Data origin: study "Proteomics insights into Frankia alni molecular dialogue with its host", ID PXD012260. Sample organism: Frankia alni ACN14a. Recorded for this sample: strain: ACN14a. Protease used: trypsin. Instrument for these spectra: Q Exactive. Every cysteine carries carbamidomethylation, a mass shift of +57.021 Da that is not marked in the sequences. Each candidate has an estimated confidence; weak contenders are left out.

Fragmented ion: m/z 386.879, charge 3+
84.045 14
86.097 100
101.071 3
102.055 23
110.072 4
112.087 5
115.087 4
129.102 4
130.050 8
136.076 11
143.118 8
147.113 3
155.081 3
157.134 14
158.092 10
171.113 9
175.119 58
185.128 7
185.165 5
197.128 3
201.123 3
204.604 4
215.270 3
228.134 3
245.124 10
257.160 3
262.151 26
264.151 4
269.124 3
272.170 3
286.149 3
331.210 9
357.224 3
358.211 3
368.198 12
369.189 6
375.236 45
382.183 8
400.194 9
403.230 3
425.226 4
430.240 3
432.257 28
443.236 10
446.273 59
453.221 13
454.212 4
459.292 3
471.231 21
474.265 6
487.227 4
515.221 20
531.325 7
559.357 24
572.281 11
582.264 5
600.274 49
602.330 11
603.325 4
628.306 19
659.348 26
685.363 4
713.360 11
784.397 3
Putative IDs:
* ERNAELALSR [0.99]
Modifications: none
Molecular formula: C47H83N17O17
Calculated mass: 1157.6153 Da
Explained intensity: 69%
Bond coverage: 8 of 9
Neutral mass: 1157.615 Da
Stretches of unproven order: E1-R2
Fragment annotation:
ion	m/z
y1	175.119
y2	262.151
y3	375.236
y4	446.273
y5	559.357
b2	286.149
b3	400.194
b4	471.231
b5	600.274
b6	713.360
b7	784.397
y1-NH3	158.092
y2-NH3	245.124
y3-H2O	357.224
y3-NH3	358.211
b2-NH3	269.124
b3-H2O	382.183
b4-H2O	453.221
b5-H2O	582.264
a1	102.055
a4	443.236
a5	572.281
a6	685.363
int(LA-CO)	157.134
int(LA)	185.128
int(LS)	201.123
imm E-H2O	84.045
imm L/I	86.097
imm R-NH3	112.087
Looks chimeric with: LGGAALDR [z=2] - b2 171.113, b3 228.134, y3 403.230, y4 474.265, y6 602.330, y7 659.348